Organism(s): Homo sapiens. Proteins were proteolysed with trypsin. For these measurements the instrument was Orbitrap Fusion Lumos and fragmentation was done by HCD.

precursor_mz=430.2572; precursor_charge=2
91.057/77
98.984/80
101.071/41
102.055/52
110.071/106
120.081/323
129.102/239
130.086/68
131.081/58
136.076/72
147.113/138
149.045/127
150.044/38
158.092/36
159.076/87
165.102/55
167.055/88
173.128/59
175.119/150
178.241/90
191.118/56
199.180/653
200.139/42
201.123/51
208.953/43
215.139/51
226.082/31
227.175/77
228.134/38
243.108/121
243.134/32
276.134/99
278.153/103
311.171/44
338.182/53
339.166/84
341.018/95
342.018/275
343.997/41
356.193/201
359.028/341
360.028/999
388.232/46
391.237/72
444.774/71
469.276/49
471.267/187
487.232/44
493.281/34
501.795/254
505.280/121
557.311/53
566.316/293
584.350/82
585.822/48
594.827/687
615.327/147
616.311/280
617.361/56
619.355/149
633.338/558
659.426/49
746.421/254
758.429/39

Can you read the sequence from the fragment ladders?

Charge 2+ and m/z 430.2572 put the neutral mass of the precursor at 858.500 Da.

From a start of water plus a proton (19.018), the y ions read from the C-terminal end:
y1 147.113: +128.095 = K
y2 278.153: +131.040 = M
y3 391.237: +113.084 = L/I
y4 505.280: +114.043 = N
y5 633.338: +128.058 = Q
y6 746.421: +113.083 = L/I
Going from the last y ion to the whole peptide (MH+): 113.09 = L/I

The b series is read from the N-terminus and starts from a proton (1.007):
b2 227.175: +226.168 = perhaps L/I + L/I
b4 469.276: +242.101 = maybe N + Q; order not shown
Beyond the last b ion, up to the whole peptide (MH+, less water): 372.22 = a gap that this step does not resolve

LIQNIMK is the matched peptide, and its calculated mass is 858.500 Da. The masses do not tell L from I, so that choice is not read from the ladders.

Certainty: very high
Fragment ions: 101.071 [imm Q]; 129.102 [y1-H2O]; 130.086 [y1-NH3]; 147.113 [y1]; 199.180 [a2]; 227.175 [b2]; 278.153 [y2]; 356.193 [internal IQN]; 391.237 [y3]; 469.276 [b4]; 487.232 [internal QNIM]; 505.280 [y4]; 616.311 [y5-NH3]; 633.338 [y5]; 746.421 [y6]